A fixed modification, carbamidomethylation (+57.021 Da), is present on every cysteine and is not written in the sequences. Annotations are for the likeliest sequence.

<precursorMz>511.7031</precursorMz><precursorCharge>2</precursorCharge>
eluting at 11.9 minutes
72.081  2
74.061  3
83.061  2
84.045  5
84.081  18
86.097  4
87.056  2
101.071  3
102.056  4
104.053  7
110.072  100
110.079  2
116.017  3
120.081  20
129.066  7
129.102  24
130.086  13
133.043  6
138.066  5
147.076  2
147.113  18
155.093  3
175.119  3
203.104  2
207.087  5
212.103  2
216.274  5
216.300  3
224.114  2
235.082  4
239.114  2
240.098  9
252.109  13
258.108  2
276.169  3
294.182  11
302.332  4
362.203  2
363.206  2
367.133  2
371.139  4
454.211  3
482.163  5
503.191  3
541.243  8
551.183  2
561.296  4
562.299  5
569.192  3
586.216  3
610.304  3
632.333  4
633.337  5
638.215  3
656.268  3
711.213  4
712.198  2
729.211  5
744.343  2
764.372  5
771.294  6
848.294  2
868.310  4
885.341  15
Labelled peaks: 147.113: y1 +K; 294.182: y2 +F; 454.211: y3 +C; 541.243: y4 +S; 656.268: y5 +D; 771.294: y6 +D; 885.341: y7 +N; 252.109: b2 +HN; 367.133: b3 +D; 482.163: b4 +D; 569.192: b5 +S; 129.102: y1-H2O; 130.086: y1-NH3; 276.169: y2-H2O; 868.310: y7-NH3; 235.082: b2-NH3; 551.183: b5-H2O; 711.213: b6-H2O; 712.198: b6-NH3; 224.114: a2; 503.191: parent-NH3²⁺; 84.081: imm. K-NH3; 87.056: imm. N; 110.072: imm. H; 120.081: imm. F; 133.043: imm. C(cam)
Possible identities:
#1 HNDDSCFK | 99%
Formula: C41H59N13O16S; Theoretical neutral mass: 1021.3923 Da; Share of listed intensity explained: 68%; Cleavages seen: 7 of 7; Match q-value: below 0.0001

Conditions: The biological material was derived from Giardia duodenalis assemblage B. Sample conditions: strain: WBC6; material: trophozoites; genotype: wild type (untransfected); medium: modified TYI-S-33. Cleaved with trypsin. Peptides were fragmented with HCD and the spectra were recorded on Q Exactive HF.